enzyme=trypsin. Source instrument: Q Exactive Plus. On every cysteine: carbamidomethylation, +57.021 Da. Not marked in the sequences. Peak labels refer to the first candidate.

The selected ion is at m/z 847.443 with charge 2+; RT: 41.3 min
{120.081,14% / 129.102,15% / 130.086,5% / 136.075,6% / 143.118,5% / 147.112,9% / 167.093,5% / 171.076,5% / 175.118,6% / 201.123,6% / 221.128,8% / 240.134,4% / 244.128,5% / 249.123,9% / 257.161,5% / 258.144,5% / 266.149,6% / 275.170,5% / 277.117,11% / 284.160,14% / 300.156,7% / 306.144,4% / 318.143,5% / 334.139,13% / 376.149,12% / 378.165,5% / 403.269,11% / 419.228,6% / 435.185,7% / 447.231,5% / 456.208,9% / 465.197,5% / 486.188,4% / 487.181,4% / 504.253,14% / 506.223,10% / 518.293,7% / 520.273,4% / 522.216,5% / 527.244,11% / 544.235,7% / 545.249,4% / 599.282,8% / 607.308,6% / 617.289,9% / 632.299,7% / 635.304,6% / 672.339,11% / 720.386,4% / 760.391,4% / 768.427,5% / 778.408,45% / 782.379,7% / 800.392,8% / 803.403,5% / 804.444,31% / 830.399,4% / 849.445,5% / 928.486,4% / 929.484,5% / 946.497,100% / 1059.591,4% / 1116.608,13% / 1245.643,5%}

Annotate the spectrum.
y1 +K 147.112; y2 +Q 275.170; y3 +K 403.269; y4 +D 518.293; y6 +PY 778.408; y7 +A 849.445; y8 +P 946.497; y9 +I 1059.591; y10 +G 1116.608; y11 +E 1245.643; b2 +LS 201.123; b6 635.304; y1-H2O 129.102; y1-NH3 130.086; y2-H2O 257.161; y2-NH3 258.144; y6-H2O 760.391; y8-H2O 928.486; b3-H2O 284.160; b6-H2O 617.289; a6 607.308; int TF-CO 221.128; int DK 244.128; int TF 249.123; int PAP 266.149; int FE 277.117; int EGI 300.156; int FEG 334.139; int PYD 376.149; int TFE 378.165; int TFEG 435.185; int STFE 465.197; int PAPYD 544.235; int PYDKQ 632.299; int PAPYDK 672.339; imm F 120.081; imm Y 136.075; y8-H2O M+1 929.484

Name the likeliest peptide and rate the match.
LSTFEGIPAPYDKQK, probability 0.99